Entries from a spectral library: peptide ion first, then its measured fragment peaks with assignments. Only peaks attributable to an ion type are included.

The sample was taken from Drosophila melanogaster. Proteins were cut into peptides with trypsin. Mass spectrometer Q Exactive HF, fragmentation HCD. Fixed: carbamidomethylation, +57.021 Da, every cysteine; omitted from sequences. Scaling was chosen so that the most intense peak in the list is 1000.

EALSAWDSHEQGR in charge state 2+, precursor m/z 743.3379
-----
(159.077,58) "int SA"
(159.092,159) "W immonium"
(173.092,262) "a2"
(175.119,117) "y1"
(183.077,230) "b2-18"
(183.112,111) "int LS-18"
(201.087,703) "b2"
(201.123,81) "int LS"
(232.140,152) "y2"
(254.150,74) "int ALS-18"
(272.159,31) "int ALS"
(296.159,167) "b3-18"
(314.170,115) "b3"
(357.169,37) "y6^2+"
(360.198,282) "y3"
(383.192,172) "b4-18"
(401.202,80) "b4"
(414.683,37) "y7^2+"
(454.226,110) "b5-18"
(472.235,66) "b5"
(489.240,207) "y4"
(499.209,82) "y8-17^2+"
(507.723,152) "y8^2+"
(543.240,194) "y9^2+"
(586.758,407) "y10^2+"
(626.299,242) "y5"
(643.299,229) "y11^2+"
(678.816,67) "y12^2+"
(713.331,758) "y6"
(734.333,242) "prec-18^2+"
(811.336,31) "y7-17"
(828.358,812) "y7"
(997.417,91) "y8-17"
(1014.438,1000) "y8"
(1085.474,565) "y9"
(1154.493,72) "y10-18"
(1172.508,816) "y10"
(1285.584,95) "y11"
-----
Reliability: high, 99%

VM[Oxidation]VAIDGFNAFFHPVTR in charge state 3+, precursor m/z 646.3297
-----
(143.118,79) "int VA-28"
(171.112,92) "int VA"
(175.119,124) "y1"
(183.114,147) "b2-64"
(197.128,35) "int PV"
(201.124,35) "int VT"
(219.116,165) "a2"
(229.117,37) "int ID"
(247.111,915) "b2"
(276.168,46) "y2"
(282.183,39) "b3-64"
(286.141,46) "int IDG"
(318.147,139) "int M[Oxidation]VA"
(319.144,31) "int GFN"
(320.123,41) "int DGF"
(346.182,251) "b3"
(375.237,36) "y3"
(390.178,40) "int GFNA"
(417.214,95) "b4"
(452.244,31) "y7^2+"
(455.259,38) "y4-17"
(472.289,1000) "y4"
(544.790,30) "y9^2+"
(609.349,442) "y5"
(704.345,120) "y12^2+"
(756.419,494) "y6"
(760.889,38) "y13^2+"
(796.415,40) "y14^2+"
(903.485,454) "y7"
(974.524,259) "y8"
(1071.544,32) "y9-17"
(1088.564,341) "y9"
(1235.630,46) "y10"
(1292.657,142) "y11"
(1407.690,190) "y12"
-----
Reliability: high, 99%

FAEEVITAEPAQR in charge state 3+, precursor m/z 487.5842
-----
(101.071,18) "Q immonium"
(102.055,161) "E immonium"
(120.081,289) "F immonium"
(145.097,90) "int TA-28"
(155.081,42) "int TA-18"
(173.092,135) "int TA"
(175.119,182) "y1"
(191.118,106) "a2"
(197.128,19) "int IT-18"
(201.087,121) "int AE"
(215.138,18) "int IT"
(219.113,105) "b2"
(236.138,197) "y4^2+"
(241.082,21) "int EE-18"
(259.093,63) "int EE"
(286.150,53) "y2-17"
(297.154,43) "int PAQ"
(302.137,17) "int TAE"
(303.175,65) "y2"
(330.129,86) "int AEE"
(348.156,73) "b3"
(358.158,64) "int EEV"
(374.214,124) "y3"
(429.200,50) "int AEEV"
(454.243,92) "y4-17"
(471.267,1000) "y4"
(477.197,124) "b4"
(548.272,63) "a5"
(576.265,117) "b5"
(582.300,78) "y5-18"
(600.311,136) "y5"
(671.347,178) "y6"
(772.395,196) "y7"
-----
Reliability: high, 99%

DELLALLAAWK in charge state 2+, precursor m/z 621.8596
-----
(86.097,369) "L/I immonium"
(217.082,356) "a2"
(245.077,1000) "b2"
(298.212,70) "int LLA"
(330.165,83) "a3"
(333.192,79) "y2"
(358.160,292) "b3"
(404.228,107) "y3"
(475.266,93) "y4"
(542.278,66) "b5"
(588.349,70) "y5"
(701.433,210) "y6"
(772.468,424) "y7"
(885.553,202) "y8"
-----
Reliability: high, 99%

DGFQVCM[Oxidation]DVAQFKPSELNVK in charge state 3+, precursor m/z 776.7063
-----
(302.112,108) "b3-18"
(320.124,443) "b3"
(360.226,251) "y3"
(423.099,239) "int CM[Oxidation]D"
(448.183,243) "b4"
(473.308,159) "y4"
(522.170,225) "int VCM[Oxidation]D"
(630.849,106) "y11^2+"
(737.902,136) "y13^2+"
(786.438,1000) "y7"
(811.416,157) "y14^2+"
(859.435,415) "y15-64^2+"
(891.430,340) "y15^2+"
(908.962,203) "y16-64^2+"
(914.540,263) "y8"
(940.967,188) "y16^2+"
(941.476,239) "y16^2+ isotope"
(996.476,160) "y17-17^2+"
(1061.609,265) "y9"
(1172.627,109) "y10-17"
(1189.657,145) "y10"
(1260.696,404) "y11"
-----
Reliability: high, 99%

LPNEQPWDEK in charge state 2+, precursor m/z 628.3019
-----
(101.071,110) "Q immonium"
(102.055,119) "E immonium"
(129.102,355) "y1-18"
(130.087,198) "y1-17"
(147.113,353) "y1"
(183.149,245) "a2"
(184.109,50) "int PN-28"
(211.145,94) "b2"
(212.103,358) "int PN"
(226.082,38) "int NE-18"
(226.118,30) "int QP"
(244.092,80) "int NE"
(258.144,387) "y2-18"
(276.156,376) "y2"
(284.138,32) "int PW"
(341.145,282) "int PNE"
(372.150,83) "int NEQ"
(391.182,181) "y3"
(399.165,162) "int PWD"
(454.229,46) "b4"
(469.202,311) "int PNEQ"
(528.212,124) "int PWDE"
(563.240,66) "y9-17^2+"
(571.760,466) "y9^2+"
(577.263,43) "y4"
(582.292,129) "b5"
(656.302,39) "y5-18"
(674.315,1000) "y5"
(784.362,88) "y6-18"
(785.350,161) "y6-17"
(802.383,50) "y6"
(913.396,35) "y7-18"
(931.419,176) "y7"
(980.456,35) "b8"
(1028.446,36) "y8-17"
(1045.460,376) "y8"
(1142.512,89) "y9"
-----
Reliability: high, 99%